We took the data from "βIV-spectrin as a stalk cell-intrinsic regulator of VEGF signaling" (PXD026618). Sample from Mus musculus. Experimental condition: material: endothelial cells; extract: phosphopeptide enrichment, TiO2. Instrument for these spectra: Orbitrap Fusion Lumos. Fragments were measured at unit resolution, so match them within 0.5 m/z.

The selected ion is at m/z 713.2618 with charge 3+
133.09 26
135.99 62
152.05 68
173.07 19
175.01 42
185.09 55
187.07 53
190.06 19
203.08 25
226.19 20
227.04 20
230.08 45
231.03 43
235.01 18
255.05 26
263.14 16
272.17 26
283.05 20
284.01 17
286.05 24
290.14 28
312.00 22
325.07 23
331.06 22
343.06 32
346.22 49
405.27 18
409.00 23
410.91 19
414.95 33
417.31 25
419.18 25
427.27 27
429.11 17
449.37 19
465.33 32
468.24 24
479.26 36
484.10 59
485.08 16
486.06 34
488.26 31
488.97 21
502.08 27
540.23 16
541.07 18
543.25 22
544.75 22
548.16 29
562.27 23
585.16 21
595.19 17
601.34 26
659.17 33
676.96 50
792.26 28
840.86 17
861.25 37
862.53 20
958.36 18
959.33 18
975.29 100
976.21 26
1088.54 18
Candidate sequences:
#1 DDDSSVADFLNS[Phospho]DEEEDR (99%)
Modified residues: phosphorylation on S12
Mass error: -0.4 ppm
Intensity explained: 22%
Bond coverage: 5 of 17
Protein match: Zinc finger HIT domain-containing protein 3 (Znhit3, Q9CQK1)
Residues: 65-82
Species: Mus musculus
Stretches of unproven order: D1-S12, D13-E14
Annotation: 975.29 (y_8-H3PO4) | 175.01 (y_1) | 861.25 (y_7-H3PO4) | 488.26 (y_8-H3PO4++) | 548.16 (y_4) | 290.14 (y_2) | 792.26 (y_6) | 502.08 (b_5-H2O) | 976.21 (y_8-H3PO4 isotope) | 419.18 (y_3) | 203.08 (a_2) | 544.75 (y_9-H3PO4++)